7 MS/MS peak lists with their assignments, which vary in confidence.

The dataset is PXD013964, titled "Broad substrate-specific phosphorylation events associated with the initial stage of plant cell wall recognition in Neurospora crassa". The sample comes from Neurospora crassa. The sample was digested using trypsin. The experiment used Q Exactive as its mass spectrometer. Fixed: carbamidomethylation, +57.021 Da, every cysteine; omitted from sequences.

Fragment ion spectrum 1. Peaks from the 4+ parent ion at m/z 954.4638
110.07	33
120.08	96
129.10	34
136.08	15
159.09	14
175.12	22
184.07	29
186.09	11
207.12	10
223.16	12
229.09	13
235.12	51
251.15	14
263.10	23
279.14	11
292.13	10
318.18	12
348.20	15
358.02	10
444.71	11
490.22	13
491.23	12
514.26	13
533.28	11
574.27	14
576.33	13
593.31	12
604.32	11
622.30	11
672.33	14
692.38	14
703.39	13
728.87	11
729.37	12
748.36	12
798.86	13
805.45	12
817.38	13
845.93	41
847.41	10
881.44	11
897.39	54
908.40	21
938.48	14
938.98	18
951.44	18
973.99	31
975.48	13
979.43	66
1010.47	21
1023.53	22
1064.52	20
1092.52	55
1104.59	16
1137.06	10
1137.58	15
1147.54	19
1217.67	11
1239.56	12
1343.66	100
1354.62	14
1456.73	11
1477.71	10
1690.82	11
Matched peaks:
  1343.66 y12
  120.08 immonium F
  979.43 b8
  1092.52 b9
  897.39 y8
  235.12 internal-PH
  845.93 y15++
  110.07 immonium H
  973.99 y18++
  263.10 internal-DF
  175.12 y1
  1023.53 y19++
  1010.47 y9
  908.40 b7
  1064.52 b30+++
  1147.54 y10
  938.98 y17++ isotope
  951.44 a8
  348.20 internal-PHL
  251.15 internal-HL
  938.48 y17++
  1354.62 b11
  672.33 y12++
  574.27 y10++
  514.26 b4
  490.22 b8++
  729.37 y13++ isotope
  748.36 b6
  223.16 internal-HL-CO
  622.30 y5
  1456.73 y13
  728.87 y13++
  881.44 y16++
  186.09 internal-AN
  207.12 internal-PH-CO
Best match: ERLDFSCAIFDAN[Deamidated]GGLVANAPHLPVHLGSMSTCVR with an M+2 precursor
Match probability: 0.50
Other possibilities: ERLDFSCAIFDANGGLVANAPHLPVHLGSMSTCVR with an M+3 precursor (prob. 0.40)
The 1 Da shift has two readings: isotope or deamidation.
Neutral mass: 3813.826 Da (M+2 peak)

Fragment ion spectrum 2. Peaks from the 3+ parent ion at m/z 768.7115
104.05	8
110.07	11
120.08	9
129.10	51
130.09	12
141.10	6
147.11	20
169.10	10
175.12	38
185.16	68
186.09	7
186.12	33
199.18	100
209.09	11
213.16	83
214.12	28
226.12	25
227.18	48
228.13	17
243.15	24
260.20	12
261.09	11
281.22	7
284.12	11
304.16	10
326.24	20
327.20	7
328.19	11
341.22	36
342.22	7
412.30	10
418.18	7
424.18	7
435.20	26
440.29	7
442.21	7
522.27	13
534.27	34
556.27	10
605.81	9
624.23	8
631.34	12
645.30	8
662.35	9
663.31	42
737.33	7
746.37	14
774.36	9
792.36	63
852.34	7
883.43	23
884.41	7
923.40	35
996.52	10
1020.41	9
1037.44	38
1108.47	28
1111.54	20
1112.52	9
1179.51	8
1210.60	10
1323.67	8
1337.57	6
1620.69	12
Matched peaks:
  199.18 a2
  792.36 y6
  227.18 b2
  663.31 y5
  1037.44 y8
  175.12 y1
  341.22 b3
  923.40 y7
  534.27 y4
  186.12 internal-NV-CO
  1108.47 y9
  214.12 internal-NV
  435.20 y3
  243.15 internal-NK
  228.13 internal-LN
  1620.69 y15
  261.09 internal-ME
  284.12 internal-PAD
  304.16 y2
  412.30 a4
  169.10 internal-PA
  774.36 y6-H2O
  1020.41 y8-NH3
  104.05 immonium M
  1179.51 y10
  645.30 y5-H2O
  327.20 internal-LNV
  186.09 internal-AN
  440.29 b4
  418.18 y3-NH3
  141.10 internal-PA-CO
  1337.57 y12
Best match: ILNVNKPADGTAANMEEVMER with an M+2 precursor
Match probability: 0.95
Chemical formula: C95H160N28O34S2 | Explained intensity: 58% | Bonds covered: 15 of 20 | Neutral mass: 2303.113 Da (M+2 peak)

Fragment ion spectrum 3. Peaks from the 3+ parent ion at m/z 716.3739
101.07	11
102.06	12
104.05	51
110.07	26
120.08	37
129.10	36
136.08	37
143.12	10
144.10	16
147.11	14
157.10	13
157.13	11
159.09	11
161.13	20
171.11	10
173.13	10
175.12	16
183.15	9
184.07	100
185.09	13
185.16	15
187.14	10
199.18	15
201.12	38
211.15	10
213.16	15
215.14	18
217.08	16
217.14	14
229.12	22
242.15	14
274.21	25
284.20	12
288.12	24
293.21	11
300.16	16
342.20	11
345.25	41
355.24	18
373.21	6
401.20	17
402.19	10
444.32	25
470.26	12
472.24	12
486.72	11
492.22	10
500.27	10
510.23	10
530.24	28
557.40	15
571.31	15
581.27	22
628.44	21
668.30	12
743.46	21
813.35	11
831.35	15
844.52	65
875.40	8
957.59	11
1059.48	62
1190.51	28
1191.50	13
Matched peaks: no assignments
Best match: no confident match
Neutral mass: 2146.100 Da

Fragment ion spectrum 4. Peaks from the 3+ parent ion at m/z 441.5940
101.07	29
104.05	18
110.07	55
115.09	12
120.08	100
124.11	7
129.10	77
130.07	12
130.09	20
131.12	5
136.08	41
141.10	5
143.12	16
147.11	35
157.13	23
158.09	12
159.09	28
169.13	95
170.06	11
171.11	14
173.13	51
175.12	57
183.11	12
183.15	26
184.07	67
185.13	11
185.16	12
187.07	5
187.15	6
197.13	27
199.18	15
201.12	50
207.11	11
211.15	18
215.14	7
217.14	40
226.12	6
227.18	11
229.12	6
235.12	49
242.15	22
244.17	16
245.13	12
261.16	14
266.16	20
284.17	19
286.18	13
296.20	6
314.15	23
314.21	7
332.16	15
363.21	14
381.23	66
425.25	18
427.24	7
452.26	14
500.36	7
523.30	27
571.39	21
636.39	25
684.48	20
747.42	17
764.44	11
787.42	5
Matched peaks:
  129.10 y1-H2O
  381.23 y3
  110.07 immonium H
  217.14 a2
  147.11 y1
  101.07 immonium Q
  523.30 y5
  636.39 y6
  314.15 b3-H2O
  130.09 y1-NH3
  266.16 y2-H2O
  284.17 y2
  104.05 immonium M
  747.42 y7-NH3
  332.16 b3
  363.21 y3-H2O
  452.26 y4
  245.13 b2
  764.44 y7
  314.21 internal-SLL
  427.24 b4-H2O
  296.20 internal-SLL-H2O
Best match: LMSLLQIAAPHK with an M+1 precursor
Match probability: 0.99
Chemical formula: C60H104N16O15S | Explained intensity: 37% | Bonds covered: 9 of 11 | Neutral mass: 1321.760 Da (M+1 peak)

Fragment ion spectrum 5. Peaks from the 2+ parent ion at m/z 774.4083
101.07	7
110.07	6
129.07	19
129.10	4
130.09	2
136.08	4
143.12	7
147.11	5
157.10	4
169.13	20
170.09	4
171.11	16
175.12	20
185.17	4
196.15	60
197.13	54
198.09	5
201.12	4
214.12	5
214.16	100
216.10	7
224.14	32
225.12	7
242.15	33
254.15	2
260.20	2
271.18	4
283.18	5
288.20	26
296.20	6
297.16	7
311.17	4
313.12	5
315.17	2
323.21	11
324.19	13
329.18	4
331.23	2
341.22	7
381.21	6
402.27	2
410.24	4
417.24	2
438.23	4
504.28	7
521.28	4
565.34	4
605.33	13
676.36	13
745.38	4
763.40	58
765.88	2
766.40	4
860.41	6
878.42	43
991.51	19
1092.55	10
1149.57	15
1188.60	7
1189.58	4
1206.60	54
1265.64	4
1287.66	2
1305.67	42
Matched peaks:
  214.16 a2
  763.40 y7
  1206.60 y12
  878.42 y8
  1305.67 y13
  242.15 b2
  224.14 b2-H2O
  288.20 y2
  175.12 y1
  991.51 y9
  1149.57 y11
  676.36 y6
  605.33 y5
  324.19 b3-NH3
  323.21 b3-H2O
  1092.55 y10
  216.10 internal-GGT
  341.22 b3
  101.07 a1
  225.12 b2-NH3
  504.28 y4
  381.21 b4-NH3
  860.41 y8-H2O
  198.09 internal-GGT-H2O
  214.12 internal-VGG
  129.10 internal-VG-CO
  1189.58 y12-NH3
  766.40 b8-H2O
  438.23 b5-NH3
  745.38 y7-H2O
  329.18 internal-GGTL
  157.10 internal-VG
  271.18 y2-NH3
  1287.66 y13-H2O
  315.17 internal-VGGT
  417.24 y3
Best match: QIVGGTLDSATSELR with an M+1 precursor
Match probability: 0.99
Chemical formula: C64H111N19O25 | Explained intensity: 69% | Bonds covered: 13 of 14 | Neutral mass: 1546.802 Da (M+1 peak)

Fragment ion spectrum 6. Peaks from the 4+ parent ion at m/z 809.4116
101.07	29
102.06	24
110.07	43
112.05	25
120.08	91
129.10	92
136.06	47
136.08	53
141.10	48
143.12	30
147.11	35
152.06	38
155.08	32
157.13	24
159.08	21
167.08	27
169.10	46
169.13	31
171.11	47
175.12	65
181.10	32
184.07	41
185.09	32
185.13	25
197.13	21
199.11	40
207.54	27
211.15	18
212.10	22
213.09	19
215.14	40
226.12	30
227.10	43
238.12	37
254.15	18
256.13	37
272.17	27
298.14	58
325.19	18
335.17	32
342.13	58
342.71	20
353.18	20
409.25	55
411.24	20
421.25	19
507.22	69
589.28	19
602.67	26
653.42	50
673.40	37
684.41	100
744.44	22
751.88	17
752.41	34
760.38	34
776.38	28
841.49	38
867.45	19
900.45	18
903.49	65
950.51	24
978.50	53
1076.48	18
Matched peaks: no assignments
Best match: not identified
Neutral mass: 3233.617 Da

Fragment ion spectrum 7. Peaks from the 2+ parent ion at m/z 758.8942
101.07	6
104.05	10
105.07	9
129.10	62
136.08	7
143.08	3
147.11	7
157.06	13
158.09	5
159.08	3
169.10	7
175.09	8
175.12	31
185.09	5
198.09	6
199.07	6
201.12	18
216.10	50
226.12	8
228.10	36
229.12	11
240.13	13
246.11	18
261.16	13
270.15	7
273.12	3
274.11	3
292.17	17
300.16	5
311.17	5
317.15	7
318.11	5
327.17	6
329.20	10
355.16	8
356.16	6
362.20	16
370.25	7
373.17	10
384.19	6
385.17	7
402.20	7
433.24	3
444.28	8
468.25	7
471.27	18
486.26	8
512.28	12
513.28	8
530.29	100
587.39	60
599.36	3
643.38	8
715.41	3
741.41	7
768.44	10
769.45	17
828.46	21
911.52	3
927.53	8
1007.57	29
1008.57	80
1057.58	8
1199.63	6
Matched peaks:
  175.12 y1
  471.27 y5
  201.12 a2
  229.12 b2
  1057.58 y11
  158.09 y1-NH3
  300.16 b3
  599.36 y6
Best match: DLASASSNAVKPAAGR with an M+2 precursor
Match probability: 0.25
Other possibilities: DLASASSN[Deamidated]AVKPAAGR with an M+1 precursor (prob. 0.10)
The 1 Da shift has two readings: isotope or deamidation.
Neutral mass: 1515.774 Da (M+2 peak)